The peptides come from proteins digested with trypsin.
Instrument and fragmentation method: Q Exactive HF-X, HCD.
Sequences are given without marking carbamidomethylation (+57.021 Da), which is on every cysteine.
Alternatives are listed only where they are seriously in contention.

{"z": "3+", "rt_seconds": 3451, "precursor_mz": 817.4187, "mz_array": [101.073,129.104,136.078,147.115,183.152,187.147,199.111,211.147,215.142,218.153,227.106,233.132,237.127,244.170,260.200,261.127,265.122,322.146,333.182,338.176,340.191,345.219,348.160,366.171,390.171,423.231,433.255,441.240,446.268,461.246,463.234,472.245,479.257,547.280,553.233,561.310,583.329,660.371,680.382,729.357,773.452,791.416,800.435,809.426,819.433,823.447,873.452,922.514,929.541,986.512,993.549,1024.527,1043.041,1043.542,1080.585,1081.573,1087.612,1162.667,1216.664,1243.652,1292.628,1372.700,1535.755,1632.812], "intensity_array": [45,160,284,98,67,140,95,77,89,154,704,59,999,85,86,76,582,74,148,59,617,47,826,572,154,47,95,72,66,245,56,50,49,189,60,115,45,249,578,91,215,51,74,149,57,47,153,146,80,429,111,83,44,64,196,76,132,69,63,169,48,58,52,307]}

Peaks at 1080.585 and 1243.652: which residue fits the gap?
gap=163.067; residue=tyrosine (Y); residue mass=163.063

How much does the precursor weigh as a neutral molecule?
Neutral mass: 2449.234 Da; formula: (m/z − 1.00728) × 3.

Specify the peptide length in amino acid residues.
Residues: 21.

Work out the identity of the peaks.
y1-H2O+: 129.104
imm. Y: 136.078
y1+: 147.115
int. LP-CO: 183.152
int. TL-CO: 187.147
int. PE-CO: 199.111
int. LP: 211.147
int. TL: 215.142
y2+: 218.153
int. PE: 227.106
int. PY-CO: 233.132
a2+: 237.127
int. PY: 261.127
b2+: 265.122
int. YSA: 322.146
y3+: 333.182
a3+: 338.176
int. LPE: 340.191
b3-H2O+: 348.160
b3+: 366.171
int. PYE: 390.171
int. TLPE: 441.240
y4+: 446.268
b4-H2O+: 461.246
int. PHID: 463.234
b4+: 479.257
y5+: 583.329
y6+: 680.382
int. PELPYE: 729.357
y7-H2O+: 791.416
b7-H2O+: 800.435
y7+: 809.426
y15++: 873.452
y8+: 922.514
y17++: 986.512
y9+: 993.549
y18++: 1043.041
y18++ M+1: 1043.542
y10+: 1080.585
y11+: 1243.652
y12+: 1372.700
y13+: 1535.755
y14+: 1632.812

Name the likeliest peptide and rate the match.
TYTLPELPYEYSALEPHIDAK, 99%